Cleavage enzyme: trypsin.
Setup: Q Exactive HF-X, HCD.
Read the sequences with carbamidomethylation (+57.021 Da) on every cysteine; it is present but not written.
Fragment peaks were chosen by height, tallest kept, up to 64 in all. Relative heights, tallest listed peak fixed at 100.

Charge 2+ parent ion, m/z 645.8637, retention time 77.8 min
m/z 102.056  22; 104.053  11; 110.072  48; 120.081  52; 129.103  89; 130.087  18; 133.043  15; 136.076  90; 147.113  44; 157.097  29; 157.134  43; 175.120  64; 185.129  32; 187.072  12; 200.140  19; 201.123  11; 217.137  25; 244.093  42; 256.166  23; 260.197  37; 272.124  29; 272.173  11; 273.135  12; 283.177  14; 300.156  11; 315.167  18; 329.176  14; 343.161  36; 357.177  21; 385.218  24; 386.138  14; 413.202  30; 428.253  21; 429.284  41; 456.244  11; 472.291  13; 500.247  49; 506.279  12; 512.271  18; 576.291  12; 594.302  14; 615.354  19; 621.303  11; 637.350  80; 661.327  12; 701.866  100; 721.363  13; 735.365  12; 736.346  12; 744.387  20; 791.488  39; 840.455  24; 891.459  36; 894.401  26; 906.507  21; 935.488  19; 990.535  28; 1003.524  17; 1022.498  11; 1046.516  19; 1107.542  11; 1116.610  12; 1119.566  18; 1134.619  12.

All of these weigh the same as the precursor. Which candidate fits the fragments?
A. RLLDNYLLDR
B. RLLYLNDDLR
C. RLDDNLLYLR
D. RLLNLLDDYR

C

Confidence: 99%
Peaks accounted for: imm. Y at 136.076 | y1 at 175.120 | internal DNL at 343.161 | b3 at 385.218 | internal DNLL at 456.244 | b4 at 500.247 | prec-17(2+) at 637.350 | b7 at 840.455 | y7 at 906.507 | b8 at 1003.524 | b9 at 1116.610 | y9 at 1134.619